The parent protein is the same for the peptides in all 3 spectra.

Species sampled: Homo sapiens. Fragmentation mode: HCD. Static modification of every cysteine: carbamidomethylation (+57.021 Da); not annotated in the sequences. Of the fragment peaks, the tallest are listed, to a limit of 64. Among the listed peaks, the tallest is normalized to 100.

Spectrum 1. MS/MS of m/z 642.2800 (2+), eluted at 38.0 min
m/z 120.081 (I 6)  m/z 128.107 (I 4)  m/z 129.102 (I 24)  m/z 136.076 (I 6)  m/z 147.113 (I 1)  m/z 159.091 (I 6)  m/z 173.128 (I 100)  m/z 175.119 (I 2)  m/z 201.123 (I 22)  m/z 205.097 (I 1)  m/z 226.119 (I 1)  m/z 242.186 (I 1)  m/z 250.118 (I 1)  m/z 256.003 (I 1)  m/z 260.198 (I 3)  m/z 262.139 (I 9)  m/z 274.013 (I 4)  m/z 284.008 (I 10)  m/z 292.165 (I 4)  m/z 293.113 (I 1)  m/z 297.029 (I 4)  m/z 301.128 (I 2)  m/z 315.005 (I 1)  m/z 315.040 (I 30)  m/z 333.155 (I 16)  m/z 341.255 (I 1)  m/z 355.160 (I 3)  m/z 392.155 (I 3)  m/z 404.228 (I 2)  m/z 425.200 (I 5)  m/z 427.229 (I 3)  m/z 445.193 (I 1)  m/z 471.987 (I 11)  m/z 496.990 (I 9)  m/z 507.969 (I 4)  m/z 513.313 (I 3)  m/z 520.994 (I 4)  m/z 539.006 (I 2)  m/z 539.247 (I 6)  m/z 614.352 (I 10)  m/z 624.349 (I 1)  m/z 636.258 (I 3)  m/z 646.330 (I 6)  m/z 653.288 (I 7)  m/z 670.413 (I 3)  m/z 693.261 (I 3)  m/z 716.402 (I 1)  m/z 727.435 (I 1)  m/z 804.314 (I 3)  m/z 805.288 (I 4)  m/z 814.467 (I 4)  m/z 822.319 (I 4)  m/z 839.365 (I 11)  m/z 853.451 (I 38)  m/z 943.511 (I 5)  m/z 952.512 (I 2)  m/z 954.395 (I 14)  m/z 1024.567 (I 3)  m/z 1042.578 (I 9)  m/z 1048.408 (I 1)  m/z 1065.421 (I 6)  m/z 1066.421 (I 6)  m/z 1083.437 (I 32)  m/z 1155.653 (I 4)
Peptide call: SIEDWNNYKD - 99%
Peak labels: y2+ at 262.14, y3+ at 425.20, y4+ at 539.25, y5+ at 653.29, y6+ at 839.37, y7+ at 954.40, y8+ at 1083.44, b2+ at 201.12, b4+ at 445.19, y5-NH3+ at 636.26, y8-H2O+ at 1065.42, a2+ at 173.13, int YK at 292.17, int WN at 301.13, int NNY at 392.16, Imm-Y at 136.08, Imm-W at 159.09, y8-H2O+ 13C at 1066.42

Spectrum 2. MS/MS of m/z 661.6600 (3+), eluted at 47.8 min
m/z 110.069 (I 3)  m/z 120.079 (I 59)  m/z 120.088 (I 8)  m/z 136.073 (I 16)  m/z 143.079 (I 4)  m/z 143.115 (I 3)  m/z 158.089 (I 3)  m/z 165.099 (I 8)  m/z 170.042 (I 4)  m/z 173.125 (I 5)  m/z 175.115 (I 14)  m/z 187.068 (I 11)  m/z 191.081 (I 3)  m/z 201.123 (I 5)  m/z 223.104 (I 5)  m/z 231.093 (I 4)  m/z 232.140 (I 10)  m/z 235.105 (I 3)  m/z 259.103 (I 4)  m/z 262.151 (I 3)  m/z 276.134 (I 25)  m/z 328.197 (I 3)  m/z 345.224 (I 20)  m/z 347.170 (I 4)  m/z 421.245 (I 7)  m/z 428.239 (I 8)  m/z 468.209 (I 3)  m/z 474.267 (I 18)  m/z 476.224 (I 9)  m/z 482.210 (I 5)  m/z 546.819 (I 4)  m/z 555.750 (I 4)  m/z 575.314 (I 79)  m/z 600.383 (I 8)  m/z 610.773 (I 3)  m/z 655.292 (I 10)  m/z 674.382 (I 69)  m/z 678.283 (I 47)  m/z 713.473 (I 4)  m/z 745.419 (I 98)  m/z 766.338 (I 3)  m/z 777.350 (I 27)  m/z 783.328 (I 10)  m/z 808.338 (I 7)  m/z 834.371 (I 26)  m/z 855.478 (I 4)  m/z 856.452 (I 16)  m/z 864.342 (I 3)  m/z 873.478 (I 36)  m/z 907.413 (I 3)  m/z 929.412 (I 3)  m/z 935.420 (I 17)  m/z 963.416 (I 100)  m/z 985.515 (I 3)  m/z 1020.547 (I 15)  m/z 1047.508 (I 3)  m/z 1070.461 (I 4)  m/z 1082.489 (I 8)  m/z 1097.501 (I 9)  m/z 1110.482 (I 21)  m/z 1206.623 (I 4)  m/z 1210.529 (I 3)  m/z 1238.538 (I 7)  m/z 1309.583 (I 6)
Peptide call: GRFDSDVGEFQAVTELGR - 99%
Peak labels: y2+ at 232.14, y3+ at 345.22, y4+ at 474.27, y5+ at 575.31, y6+ at 674.38, y7+ at 745.42, y8+ at 873.48, y9+ at 1020.55, b4+ at 476.22, b6+ at 678.28, b7+ at 777.35, b8+ at 834.37, b9+ at 963.42, b9++ at 482.21, b10+ at 1110.48, b10++ at 555.75, b11+ at 1238.54, b12+ at 1309.58, b12++ at 655.29, y3-NH3+ at 328.20, y8-NH3+ at 856.45, y8-H2O++ at 428.24, b11-H2O++ at 610.77, a9+ at 935.42, a10+ at 1082.49, int VT at 201.12, int FQ at 276.13, int FQA at 347.17, Imm-F at 120.08

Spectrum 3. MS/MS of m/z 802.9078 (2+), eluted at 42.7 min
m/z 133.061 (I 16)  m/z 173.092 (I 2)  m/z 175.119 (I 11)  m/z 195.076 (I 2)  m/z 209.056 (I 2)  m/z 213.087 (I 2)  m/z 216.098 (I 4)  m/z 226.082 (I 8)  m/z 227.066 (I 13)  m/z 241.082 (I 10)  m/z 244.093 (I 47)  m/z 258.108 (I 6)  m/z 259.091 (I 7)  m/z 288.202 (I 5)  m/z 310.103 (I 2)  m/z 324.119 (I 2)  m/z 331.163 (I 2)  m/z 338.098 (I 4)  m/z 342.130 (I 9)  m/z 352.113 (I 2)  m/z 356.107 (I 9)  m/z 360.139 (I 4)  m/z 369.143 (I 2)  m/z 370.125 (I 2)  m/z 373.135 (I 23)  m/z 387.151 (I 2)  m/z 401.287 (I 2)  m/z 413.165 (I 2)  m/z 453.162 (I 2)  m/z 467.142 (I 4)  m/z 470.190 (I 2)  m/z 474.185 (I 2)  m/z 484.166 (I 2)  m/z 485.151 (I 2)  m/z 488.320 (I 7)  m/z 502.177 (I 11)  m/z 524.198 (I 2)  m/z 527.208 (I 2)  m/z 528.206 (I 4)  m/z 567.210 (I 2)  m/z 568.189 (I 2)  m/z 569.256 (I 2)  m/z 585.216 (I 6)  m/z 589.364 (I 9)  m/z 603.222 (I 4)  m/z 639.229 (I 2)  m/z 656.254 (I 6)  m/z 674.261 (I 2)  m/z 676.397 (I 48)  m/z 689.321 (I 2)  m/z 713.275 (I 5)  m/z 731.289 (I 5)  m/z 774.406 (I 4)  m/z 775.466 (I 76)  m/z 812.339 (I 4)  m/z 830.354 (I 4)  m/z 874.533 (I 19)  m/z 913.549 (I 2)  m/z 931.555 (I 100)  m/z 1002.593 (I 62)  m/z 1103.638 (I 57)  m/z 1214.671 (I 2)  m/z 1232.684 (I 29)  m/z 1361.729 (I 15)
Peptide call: DQEETAGVVSTSLIR - 99%
Peak labels: y1+ at 175.12, y2+ at 288.20, y3+ at 401.29, y4+ at 488.32, y5+ at 589.36, y6+ at 676.40, y7+ at 775.47, y8+ at 874.53, y9+ at 931.56, y10+ at 1002.59, y11+ at 1103.64, y12+ at 1232.68, y13+ at 1361.73, b2+ at 244.09, b3+ at 373.14, b4+ at 502.18, b5+ at 603.22, b6+ at 674.26, b7+ at 731.29, b8+ at 830.35, y9-H2O+ at 913.55, y12-H2O+ at 1214.67, b2-H2O+ at 226.08, b2-NH3+ at 227.07, b3-NH3+ at 356.11, b4-H2O+ at 484.17, b4-NH3+ at 485.15, b5-H2O+ at 585.22, b6-H2O+ at 656.25, b7-H2O+ at 713.28, b8-H2O+ at 812.34, a2+ at 216.10, a4+ at 474.19, int TA at 173.09, int EE-H2O at 241.08, int QE at 258.11, int EE at 259.09, int EET-H2O at 342.13, int EET at 360.14, int QEE-H2O at 369.14, int QEE at 387.15

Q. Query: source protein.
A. HLA class II histocompatibility antigen, DQ beta 2 chain (HLA-DQB2, P05538).

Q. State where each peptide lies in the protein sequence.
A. GRFDSDVGEFQAVTELGR (70-87), SIEDWNNYKD (88-97), DQEETAGVVSTSLIR (166-180).

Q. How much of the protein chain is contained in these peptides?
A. Residues covered: 43; residues in the protein: 268; coverage: 16%.